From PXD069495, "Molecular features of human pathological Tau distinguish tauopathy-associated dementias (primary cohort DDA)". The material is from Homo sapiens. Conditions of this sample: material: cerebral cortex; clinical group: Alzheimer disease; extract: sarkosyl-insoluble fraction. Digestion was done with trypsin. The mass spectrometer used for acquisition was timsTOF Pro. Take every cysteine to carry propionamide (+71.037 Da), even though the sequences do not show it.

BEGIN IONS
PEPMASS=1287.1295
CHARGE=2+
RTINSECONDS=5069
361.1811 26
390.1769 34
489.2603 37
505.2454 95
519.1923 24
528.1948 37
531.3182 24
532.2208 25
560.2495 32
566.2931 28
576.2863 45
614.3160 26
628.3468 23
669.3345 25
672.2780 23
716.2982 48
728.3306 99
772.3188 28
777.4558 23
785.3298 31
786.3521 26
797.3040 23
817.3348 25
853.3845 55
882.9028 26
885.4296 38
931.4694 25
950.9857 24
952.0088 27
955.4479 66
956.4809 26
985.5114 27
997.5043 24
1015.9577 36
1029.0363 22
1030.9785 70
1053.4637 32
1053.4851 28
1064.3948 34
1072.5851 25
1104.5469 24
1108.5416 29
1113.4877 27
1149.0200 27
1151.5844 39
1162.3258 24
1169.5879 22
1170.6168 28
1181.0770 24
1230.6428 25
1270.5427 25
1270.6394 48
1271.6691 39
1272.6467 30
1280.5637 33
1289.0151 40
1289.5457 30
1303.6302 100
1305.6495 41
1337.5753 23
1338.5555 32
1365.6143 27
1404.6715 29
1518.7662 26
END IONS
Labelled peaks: 1303.6302 [y12], 728.3306 [b7], 955.4479 [b10], 1270.6394 [b13], 1151.5844 [b12-H2O], 1404.6715 [y13], 361.1811 [y3], 931.4694 [y8], 1181.0770 [y23++], 1169.5879 [b12]
First choice: DPSMSPLGVATLTPSSTCPSLVEGR, 0.90
Mods: only the fixed ones
Molecular formula: C108H181N29O39S2
Theoretical neutral mass: 2572.2513 Da
Precursor mass error: -2.7 ppm
Protein: Kinesin-like protein KIF1A (KIF1A, Q12756)
Stretches of unproven order: D1-P2, S3-L7, G8-A10, T11-L12, P14-T17, C18-V22, E23-R25